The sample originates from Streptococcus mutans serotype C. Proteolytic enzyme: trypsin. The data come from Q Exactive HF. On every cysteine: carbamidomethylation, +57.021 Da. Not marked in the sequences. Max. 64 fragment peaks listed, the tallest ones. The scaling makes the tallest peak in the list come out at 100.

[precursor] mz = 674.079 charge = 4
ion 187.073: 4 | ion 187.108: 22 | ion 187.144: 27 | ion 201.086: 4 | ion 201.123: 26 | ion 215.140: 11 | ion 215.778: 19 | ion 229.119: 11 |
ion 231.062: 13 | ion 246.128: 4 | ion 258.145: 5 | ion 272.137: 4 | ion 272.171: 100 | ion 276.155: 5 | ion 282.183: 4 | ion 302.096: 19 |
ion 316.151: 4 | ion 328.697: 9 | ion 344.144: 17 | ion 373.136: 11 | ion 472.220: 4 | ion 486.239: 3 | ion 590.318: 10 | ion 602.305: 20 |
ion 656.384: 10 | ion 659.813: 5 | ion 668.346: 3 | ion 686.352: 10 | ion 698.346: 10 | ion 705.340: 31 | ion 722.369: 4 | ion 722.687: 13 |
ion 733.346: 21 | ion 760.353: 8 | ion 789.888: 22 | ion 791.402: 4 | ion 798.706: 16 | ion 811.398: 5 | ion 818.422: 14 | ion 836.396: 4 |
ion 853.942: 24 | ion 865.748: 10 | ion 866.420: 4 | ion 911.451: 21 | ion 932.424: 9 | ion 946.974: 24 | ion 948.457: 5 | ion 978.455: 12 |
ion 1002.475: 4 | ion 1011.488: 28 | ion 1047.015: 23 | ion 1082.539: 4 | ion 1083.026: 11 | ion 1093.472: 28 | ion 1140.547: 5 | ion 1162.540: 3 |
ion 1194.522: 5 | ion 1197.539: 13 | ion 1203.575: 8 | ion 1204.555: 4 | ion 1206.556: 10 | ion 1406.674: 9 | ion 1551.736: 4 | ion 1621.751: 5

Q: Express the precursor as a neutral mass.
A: The calculation (m/z − 1.00728) × 4 returns 2692.287 Da.

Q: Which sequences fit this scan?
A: VSLDDAAEADKIFDMLMGDRVEPR, firm, 99%

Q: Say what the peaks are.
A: {"internal-DA": 187.073, "b2": 187.108, "internal-AE": 201.086, "internal-SL": 201.123, "internal-LD": 229.119, "internal-DD": 231.062, "internal-DR": 272.137, "y2": 272.171, "b3-H2O": 282.183, "internal-DDA": 302.096, "internal-SLD": 316.151, "y5++": 328.697, "internal-LDD": 344.144, "internal-DDAA": 373.136, "y10++": 602.305, "y5": 656.384, "y11++": 659.813, "y18+++": 698.346, "y12++": 733.346, "y20+++": 760.353, "y13++": 789.888, "y21+++": 798.706, "y7-NH3": 811.398, "y22+++": 836.396, "y14++": 853.942, "y15++": 911.451, "y16++": 946.974, "y17-H2O++": 1002.475, "y17++": 1011.488, "y18++": 1047.015, "y19++": 1082.539, "y21++": 1197.539, "y10": 1203.575, "b15": 1621.751}
Looks chimeric with: TITMGISLLDCIDSNIEK (3+, m/z 675.01): b2 215.140, y2 276.155, y5 590.318, y6 705.340, y7 818.422, y8 978.455, y12 1406.674